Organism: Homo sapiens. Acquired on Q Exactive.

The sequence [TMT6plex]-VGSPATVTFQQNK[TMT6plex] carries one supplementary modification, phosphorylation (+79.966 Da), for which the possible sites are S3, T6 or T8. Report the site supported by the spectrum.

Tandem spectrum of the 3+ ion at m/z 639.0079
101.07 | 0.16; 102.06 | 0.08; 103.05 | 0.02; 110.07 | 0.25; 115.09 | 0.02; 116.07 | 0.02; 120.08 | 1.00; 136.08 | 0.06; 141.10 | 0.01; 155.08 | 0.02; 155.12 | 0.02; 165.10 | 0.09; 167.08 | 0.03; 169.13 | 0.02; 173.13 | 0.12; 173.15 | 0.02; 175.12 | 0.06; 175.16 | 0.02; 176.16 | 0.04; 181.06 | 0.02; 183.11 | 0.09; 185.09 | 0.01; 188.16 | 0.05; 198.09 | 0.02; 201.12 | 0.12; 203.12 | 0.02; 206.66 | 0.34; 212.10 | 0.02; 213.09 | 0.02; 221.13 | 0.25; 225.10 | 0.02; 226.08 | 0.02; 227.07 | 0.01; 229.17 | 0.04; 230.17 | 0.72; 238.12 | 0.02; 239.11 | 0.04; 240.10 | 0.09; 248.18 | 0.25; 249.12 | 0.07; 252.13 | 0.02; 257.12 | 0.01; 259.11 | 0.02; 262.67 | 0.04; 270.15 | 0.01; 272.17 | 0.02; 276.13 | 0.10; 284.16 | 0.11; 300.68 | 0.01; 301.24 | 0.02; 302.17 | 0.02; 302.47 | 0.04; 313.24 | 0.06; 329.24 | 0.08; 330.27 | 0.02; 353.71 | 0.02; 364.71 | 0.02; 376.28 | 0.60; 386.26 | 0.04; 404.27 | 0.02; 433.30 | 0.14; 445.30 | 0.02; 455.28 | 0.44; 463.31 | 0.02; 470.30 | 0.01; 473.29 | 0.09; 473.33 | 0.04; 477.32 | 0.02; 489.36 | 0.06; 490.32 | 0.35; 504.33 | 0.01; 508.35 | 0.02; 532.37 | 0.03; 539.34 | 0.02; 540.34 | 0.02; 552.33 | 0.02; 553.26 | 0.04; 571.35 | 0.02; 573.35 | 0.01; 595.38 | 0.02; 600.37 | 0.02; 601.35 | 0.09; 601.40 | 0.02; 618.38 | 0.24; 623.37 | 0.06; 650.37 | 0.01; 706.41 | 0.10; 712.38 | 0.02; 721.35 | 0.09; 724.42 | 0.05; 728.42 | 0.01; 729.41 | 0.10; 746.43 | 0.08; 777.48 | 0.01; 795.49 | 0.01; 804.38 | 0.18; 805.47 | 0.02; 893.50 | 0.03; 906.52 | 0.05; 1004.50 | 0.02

Answer: S3 ([TMT6plex]-VGS[Phospho]PATVTFQQNK[TMT6plex]). Ion evidence (b(3) at 553.26 and b(5) at 721.35) fits S3, not T6. b(3) at 553.26 and b(5) at 721.35: consistent with S3, not with T8.

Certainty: near certain, 99%
Matched peaks: 376.28 (y(1)), 490.32 (y(2)), 618.38 (y(3)), 746.43 (y(4)), 893.50 (y(5)), 329.24 (b(1)), 386.26 (b(2)), 553.26 (b(3)), 721.35 (b(5)), 473.29 (y(2)-NH3), 600.37 (y(3)-H2O), 601.35 (y(3)-NH3), 728.42 (y(4)-H2O), 729.41 (y(4)-NH3), 455.28 (b(3)-H3PO4), 552.33 (b(4)-H3PO4), 623.37 (b(5)-H3PO4), 724.42 (b(6)-H3PO4), 804.38 (b(6)-H2O), 1004.50 (b(8)-H2O), 301.24 (a(1)), 173.13 (int TV-CO), 183.11 (int TV-H2O), 201.12 (int TV), 221.13 (int TF-CO), 249.12 (int TF), 252.13 (int PAT-H2O), 257.12 (int QQ), 270.15 (int PAT), 276.13 (int FQ), 284.16 (int TVT-H2O), 302.17 (int TVT), 101.07 (imm(Q)), 120.08 (imm(F)), 230.17 (tag ion)